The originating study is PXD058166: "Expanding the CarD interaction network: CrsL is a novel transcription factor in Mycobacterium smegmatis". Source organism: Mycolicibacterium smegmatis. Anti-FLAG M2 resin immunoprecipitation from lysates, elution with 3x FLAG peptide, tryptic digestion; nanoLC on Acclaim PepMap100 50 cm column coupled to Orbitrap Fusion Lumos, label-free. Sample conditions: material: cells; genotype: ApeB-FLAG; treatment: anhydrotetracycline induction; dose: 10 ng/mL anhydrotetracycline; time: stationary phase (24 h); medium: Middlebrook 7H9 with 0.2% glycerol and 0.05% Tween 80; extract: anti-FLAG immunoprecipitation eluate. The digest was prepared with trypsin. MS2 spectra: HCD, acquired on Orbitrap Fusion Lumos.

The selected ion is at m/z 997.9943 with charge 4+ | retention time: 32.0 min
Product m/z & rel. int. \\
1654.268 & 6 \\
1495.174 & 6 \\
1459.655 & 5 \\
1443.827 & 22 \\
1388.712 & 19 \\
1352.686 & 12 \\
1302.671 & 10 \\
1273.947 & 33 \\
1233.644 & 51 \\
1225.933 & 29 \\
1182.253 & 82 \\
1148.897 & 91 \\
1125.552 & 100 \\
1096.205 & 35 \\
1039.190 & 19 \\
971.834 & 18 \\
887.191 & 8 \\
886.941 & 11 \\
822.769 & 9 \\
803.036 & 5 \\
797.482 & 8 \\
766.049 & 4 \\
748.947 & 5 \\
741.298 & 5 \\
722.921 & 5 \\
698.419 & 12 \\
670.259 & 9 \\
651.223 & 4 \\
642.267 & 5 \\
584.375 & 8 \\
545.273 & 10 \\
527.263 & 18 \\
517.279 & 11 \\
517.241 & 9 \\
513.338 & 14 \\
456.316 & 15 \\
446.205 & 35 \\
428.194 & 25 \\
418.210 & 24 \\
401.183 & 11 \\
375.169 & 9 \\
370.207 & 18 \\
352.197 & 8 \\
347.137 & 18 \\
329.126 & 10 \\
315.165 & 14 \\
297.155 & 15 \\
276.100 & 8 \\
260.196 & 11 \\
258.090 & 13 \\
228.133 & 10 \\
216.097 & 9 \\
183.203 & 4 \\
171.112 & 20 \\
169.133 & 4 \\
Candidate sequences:
- VAGSMVASGDMAHATHPNYPERHEPGHLIEVNAGPVLK (probable, 90%)
Elemental formula: C173H270N52O53S2; Theoretical neutral mass: 3987.9472 Da; Matched intensity: 54%; Backbone bonds with an ion: 15 of 37; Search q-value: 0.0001; Source protein: Probable M18 family aminopeptidase 2 (apeB, I7FLC6); Taxon: Mycolicibacterium smegmatis; Precursor neutral mass: 3987.948 Da; Stretches of unproven order: V1-A2, A7-S8, G9-A14, T15-H16, P17-E24, P25-E30, P35-V36, L37-K38
Interpreted peaks: 171.112 b2+, 216.097 internal AGS, 228.133 b3+, 258.090 internal GSM-H2O, 260.196 y2+, 276.100 internal GSM, 297.155 b4-H2O+, 315.165 b4+, 347.137 internal AGSM, 375.169 internal GSMV, 418.210 a5+, 428.194 b5-H2O+, 446.205 b5+, 456.316 y4+, 513.338 y5+, 517.279 a6+, 527.263 b6-H2O+, 545.273 b6+, 584.375 y6+, 698.419 y7+, 797.482 y8+, 822.769 y22+++, 1096.205 y30+++, 1148.897 y32+++, 1233.644 y22++, 1352.686 y24++, 1443.827 y14+